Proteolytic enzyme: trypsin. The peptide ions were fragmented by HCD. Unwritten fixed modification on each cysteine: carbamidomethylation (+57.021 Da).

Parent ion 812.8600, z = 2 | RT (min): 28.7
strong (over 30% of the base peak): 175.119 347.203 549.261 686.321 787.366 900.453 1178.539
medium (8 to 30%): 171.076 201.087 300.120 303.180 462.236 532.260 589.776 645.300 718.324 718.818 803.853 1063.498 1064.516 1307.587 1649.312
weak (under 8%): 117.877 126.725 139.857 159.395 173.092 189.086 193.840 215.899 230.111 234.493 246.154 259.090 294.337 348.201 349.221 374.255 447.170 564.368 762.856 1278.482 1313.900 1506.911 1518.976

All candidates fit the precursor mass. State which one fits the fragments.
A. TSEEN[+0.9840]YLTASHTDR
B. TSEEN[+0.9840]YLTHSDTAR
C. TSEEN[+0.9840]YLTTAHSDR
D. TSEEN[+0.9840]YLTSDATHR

Select B (TSEEN[+0.9840]YLTHSDTAR).

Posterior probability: 99%
Fragment matches: y1 175.119 | y2 246.154 | y3 347.203 | y5 549.261 | y6 686.321 | y7 787.366 | y8 900.453 | y9^2+ 532.260 | y10 1178.539 | y10^2+ 589.776 | y11 1307.587 | y12^2+ 718.818 | b2 189.086 | b4 447.170 | b2-H2O 171.076 | b3-H2O 300.120 | precursor-H2O^2+ 803.853 | int. TA 173.092 | int. EE 259.090